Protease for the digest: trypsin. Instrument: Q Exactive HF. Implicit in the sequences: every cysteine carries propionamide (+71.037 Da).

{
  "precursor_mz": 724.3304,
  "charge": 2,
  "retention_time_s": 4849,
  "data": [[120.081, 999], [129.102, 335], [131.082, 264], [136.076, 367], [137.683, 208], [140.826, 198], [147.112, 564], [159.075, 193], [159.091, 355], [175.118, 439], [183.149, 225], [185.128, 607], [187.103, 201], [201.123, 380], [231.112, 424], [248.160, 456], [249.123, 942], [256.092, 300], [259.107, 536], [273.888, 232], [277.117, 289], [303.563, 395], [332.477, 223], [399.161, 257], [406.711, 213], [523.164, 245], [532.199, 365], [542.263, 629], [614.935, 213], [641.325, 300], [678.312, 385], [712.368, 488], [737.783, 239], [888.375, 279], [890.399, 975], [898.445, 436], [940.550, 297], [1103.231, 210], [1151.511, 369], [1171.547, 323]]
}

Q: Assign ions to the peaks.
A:
y1+ 147.11
y2+ 248.16
y4+ 542.26
y5+ 641.33
y6+ 712.37
y7+ 898.45
y10+ 1171.55
b2+ 277.12
y1-H2O+ 129.10
b2-H2O+ 259.11
b5-H2O+ 532.20
b8-H2O+ 888.38
a2+ 249.12
int GT-CO 131.08
int GT 159.08
Imm-F 120.08
Imm-Y 136.08
Imm-W 159.09

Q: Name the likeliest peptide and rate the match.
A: EFGTDWAVYMTK
Confidence: 99%
Could also be: none in contention

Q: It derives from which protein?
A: Cytidine deaminase (CDA, A0AAA9TAP6), residues 108 to 119.